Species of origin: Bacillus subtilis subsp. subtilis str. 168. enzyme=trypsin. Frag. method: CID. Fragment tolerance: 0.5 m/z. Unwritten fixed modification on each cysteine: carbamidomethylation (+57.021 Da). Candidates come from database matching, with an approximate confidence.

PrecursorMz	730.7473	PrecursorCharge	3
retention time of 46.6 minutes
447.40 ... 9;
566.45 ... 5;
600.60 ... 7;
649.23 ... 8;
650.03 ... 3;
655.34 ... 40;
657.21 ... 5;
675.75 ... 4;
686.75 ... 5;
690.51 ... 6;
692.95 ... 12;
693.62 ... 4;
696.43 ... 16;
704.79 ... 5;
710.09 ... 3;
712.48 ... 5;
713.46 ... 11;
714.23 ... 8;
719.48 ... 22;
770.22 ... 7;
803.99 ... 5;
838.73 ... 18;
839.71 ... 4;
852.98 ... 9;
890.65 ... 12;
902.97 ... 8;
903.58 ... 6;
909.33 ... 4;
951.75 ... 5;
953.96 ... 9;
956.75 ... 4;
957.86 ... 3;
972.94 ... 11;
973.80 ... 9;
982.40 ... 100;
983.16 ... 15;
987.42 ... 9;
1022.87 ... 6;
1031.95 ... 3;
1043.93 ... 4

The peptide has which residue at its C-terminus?
Lysine (K)

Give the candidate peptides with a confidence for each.
1) NIGTEHILLGLVREGEGIAAK - 0.99

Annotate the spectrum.
| m/z | ion |
|---|---|
| 600.60 | y12²⁺ |
| 713.46 | y14²⁺ |
| 770.22 | y15²⁺ |
| 838.73 | y16²⁺ |
| 902.97 | y17²⁺ |
| 953.96 | y18²⁺ |
| 982.40 | y19²⁺ |
| 655.34 | y19³⁺ |
| 692.95 | y20³⁺ |
| 951.75 | b18²⁺ |
| 987.42 | b19²⁺ |

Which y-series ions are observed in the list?
y12, y14, y15, y16, y17, y18, y19 and y20.

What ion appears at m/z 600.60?
You are looking at y12²⁺ at m/z 600.60, which corresponds to the last 12 residues (GLVREGEGIAAK), charge 2+.